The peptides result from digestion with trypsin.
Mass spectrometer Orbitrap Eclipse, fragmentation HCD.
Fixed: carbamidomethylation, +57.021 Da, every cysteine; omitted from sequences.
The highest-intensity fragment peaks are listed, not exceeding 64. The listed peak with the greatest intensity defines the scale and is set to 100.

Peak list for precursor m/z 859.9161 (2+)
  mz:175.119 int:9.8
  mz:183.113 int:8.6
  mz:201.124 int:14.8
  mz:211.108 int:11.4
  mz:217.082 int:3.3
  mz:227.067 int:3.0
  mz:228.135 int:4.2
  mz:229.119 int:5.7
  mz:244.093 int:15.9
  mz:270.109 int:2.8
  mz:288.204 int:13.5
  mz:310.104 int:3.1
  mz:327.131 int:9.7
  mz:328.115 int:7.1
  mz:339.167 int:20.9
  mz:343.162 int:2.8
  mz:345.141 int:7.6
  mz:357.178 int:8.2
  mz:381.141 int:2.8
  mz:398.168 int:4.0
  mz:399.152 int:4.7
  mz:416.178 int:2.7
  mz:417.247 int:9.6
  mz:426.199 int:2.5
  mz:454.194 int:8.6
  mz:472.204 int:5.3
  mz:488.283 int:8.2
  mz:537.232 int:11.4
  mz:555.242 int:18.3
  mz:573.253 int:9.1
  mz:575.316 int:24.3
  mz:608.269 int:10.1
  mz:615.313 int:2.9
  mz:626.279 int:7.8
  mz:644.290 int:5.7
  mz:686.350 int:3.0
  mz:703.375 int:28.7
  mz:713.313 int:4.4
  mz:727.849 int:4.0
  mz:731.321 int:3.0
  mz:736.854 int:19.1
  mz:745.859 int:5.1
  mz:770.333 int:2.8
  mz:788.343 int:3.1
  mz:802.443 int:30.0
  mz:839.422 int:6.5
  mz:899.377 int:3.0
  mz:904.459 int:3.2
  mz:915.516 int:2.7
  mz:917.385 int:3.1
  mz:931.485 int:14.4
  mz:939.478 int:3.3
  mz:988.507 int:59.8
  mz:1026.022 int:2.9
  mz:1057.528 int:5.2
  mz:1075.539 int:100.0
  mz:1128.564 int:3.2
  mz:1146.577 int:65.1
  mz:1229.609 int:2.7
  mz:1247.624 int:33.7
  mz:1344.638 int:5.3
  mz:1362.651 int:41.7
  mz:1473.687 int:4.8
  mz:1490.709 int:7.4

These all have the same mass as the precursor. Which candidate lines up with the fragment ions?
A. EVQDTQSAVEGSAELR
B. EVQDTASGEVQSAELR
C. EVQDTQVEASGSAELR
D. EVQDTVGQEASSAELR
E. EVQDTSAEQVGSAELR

Candidate B: EVQDTASGEVQSAELR. Matched b and y ions by option: 16 for A, 23 for B, 14 for C, 14 for D and 16 for E.

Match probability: 99%
Marked peaks:
y1 175.119
a2 201.124
b2-H2O 211.108
int DT 217.082
int VQ 228.135
b2 229.119
int QD 244.093
y2 288.204
int QDT-H2O 327.131
b3-H2O 339.167
int VQD 343.162
int QDT 345.141
b3 357.178
int QDTA 416.178
y3 417.247
b4-H2O 454.194
b4 472.204
y4 488.283
b5-H2O 555.242
b5 573.253
y5 575.316
y12-H2O++ 615.313
b6-H2O 626.279
b6 644.290
y6-NH3 686.350
y6 703.375
b7-H2O 713.313
b7 731.321
y14-H2O++ 736.854
y14++ 745.859
b8-H2O 770.333
b8 788.343
y7 802.443
b9-H2O 899.377
b9 917.385
y8 931.485
y9 988.507
y10-H2O 1057.528
y10 1075.539
y11-H2O 1128.564
y11 1146.577
y12-H2O 1229.609
y12 1247.624
y13-H2O 1344.638
y13 1362.651
y14-NH3 1473.687
y14 1490.709